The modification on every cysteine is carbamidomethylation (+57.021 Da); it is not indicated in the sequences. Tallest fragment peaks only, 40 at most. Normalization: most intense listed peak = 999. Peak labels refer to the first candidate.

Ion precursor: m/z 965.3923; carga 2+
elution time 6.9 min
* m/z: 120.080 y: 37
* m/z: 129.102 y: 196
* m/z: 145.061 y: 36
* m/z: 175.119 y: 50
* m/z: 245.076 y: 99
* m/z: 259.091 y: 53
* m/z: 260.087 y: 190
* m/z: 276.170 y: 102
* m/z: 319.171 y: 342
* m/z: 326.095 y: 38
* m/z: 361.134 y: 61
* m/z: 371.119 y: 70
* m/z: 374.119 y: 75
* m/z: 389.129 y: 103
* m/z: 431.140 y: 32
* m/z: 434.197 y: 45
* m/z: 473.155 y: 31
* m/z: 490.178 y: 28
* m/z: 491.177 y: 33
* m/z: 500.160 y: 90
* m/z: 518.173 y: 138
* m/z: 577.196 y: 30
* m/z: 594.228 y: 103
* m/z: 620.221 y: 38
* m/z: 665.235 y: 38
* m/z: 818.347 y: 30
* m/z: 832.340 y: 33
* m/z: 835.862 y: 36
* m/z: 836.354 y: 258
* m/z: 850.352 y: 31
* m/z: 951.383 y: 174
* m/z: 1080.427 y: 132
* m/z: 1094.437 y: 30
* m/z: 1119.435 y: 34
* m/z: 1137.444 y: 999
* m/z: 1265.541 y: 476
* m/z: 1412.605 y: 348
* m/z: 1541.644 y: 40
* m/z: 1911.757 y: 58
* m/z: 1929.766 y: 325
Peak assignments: 175.119 y(1), 319.171 y(3), 434.197 y(4), 594.228 y(5), 836.354 y(7), 951.383 y(8), 1080.427 y(9), 1137.444 y(10), 1265.541 y(11), 1412.605 y(12), 1541.644 y(13), 145.061 b(2), 260.087 b(3), 389.129 b(4), 518.173 b(5), 665.235 b(6), 850.352 b(8), 1094.437 b(10), 577.196 y(5)-NH3, 818.347 y(7)-H2O, 1119.435 y(10)-H2O, 371.119 b(4)-H2O, 500.160 b(5)-H2O, 832.340 b(8)-H2O, 361.134 a(4), 490.178 a(5), 1929.766 precursor, 245.076 internal DE, 259.091 internal EE, 276.170 internal FK, 374.119 internal DEE, 431.140 internal GDEE, 120.080 Imm-F
Top candidate: SGDEEFKGEDELCDSGR
Certainty: 99%
Alternative assignments: nothing close
Precursor mass error: +0.3 ppm; Cleavages seen: 13 of 16; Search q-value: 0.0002; Residues the ladder does not order: S1-G2, E11-L12, S15-G16

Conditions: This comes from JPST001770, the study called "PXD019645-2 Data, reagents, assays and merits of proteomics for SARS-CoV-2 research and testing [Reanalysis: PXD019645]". Peptides were generated by digestion with trypsin. Instrument of acquisition: Orbitrap Fusion Lumos.